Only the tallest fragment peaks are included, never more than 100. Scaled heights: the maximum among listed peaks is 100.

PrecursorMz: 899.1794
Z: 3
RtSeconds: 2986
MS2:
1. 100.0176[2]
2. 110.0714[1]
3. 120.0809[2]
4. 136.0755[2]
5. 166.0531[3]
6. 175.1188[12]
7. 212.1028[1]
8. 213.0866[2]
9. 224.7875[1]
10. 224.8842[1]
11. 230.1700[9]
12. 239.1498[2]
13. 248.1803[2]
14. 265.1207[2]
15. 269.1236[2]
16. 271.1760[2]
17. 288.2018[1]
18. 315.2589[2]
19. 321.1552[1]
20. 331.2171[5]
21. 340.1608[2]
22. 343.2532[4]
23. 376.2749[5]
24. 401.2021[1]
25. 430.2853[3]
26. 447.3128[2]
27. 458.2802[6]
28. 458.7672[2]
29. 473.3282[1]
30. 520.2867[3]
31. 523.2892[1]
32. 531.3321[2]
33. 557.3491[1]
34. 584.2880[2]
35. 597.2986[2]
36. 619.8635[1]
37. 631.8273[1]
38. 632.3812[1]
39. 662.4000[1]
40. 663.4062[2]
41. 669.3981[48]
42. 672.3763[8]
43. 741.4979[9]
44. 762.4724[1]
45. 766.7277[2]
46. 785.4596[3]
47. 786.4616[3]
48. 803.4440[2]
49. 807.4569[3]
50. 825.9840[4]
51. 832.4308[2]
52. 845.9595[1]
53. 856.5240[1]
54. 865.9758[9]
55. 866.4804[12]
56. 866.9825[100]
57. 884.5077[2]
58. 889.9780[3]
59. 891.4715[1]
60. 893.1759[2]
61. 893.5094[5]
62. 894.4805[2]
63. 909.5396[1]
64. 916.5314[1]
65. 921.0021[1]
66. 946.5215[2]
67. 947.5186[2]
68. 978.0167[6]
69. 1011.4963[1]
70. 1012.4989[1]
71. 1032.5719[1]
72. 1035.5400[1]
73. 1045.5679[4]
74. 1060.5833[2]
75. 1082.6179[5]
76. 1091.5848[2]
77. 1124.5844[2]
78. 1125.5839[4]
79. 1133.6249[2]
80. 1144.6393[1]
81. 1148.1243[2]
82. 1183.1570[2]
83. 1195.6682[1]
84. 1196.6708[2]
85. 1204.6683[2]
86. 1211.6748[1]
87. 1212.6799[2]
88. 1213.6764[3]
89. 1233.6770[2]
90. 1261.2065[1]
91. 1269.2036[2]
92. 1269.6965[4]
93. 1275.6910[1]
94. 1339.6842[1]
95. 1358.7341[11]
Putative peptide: [TMT6plex]-TVTTGNLEVVDVRPEDNLLIIR
How sure: confident
Mods: a TMT 6/10/11-plex tag on the N-terminus | Formula: C115[13C]4H204N31[15N]O38 | Calculated mass: 2694.5119 Da | Precursor error: +1.7 ppm | Explained intensity: 38% | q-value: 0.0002 | Species: Oceanidesulfovibrio marinus | Observed mass: 2694.516 Da | Order taken from the database: G5-N6, V10-D11, P14-E15, N17-L18
Peak labels:
175.1188	y1
288.2018	y2
741.4979	y6
856.5240	y7
1082.6179	y9
619.8635	y10^2
669.3981	y11^2
825.9840	y14^2
1032.5719	y18^2
1133.6249	y20^2
1183.1570	y21^2
331.2171	b1
430.2853	b2
531.3321	b3
632.3812	b4
803.4440	b6
916.5314	b7
1045.5679	b8
1144.6393	b9
1358.7341	b11
807.4569	b13^2
978.0167	b16^2
1091.5848	b18^2
1148.1243	b19^2
1204.6683	b20^2
1261.2065	b21^2
271.1760	y2-NH3
1195.6682	b20-H2O^2
893.1759	precursor-H2O^3
893.5094	precursor-NH3^3
230.1700	tag ion
Further peaks fit a co-eluting peptide: [TMT6plex]-LDVDLPITDM[Oxidation]VYR, 2+, precursor 897.98. Ions: b2 458.2802, b3 557.3491, y4 584.2880, b4 672.3763, b5 785.4596, b9 1211.6748

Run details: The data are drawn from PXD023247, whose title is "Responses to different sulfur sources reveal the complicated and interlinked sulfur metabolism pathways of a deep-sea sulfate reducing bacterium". Species of origin: Oceanidesulfovibrio marinus. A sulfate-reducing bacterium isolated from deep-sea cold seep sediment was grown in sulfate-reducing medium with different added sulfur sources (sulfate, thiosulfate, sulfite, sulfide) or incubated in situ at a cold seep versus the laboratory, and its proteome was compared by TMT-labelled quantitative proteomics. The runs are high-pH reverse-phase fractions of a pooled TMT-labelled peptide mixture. The sample: run type: fraction series; strain: CS1; material: cells. Proteolysis: trypsin. Instrument = Q Exactive Plus; fragmentation = HCD.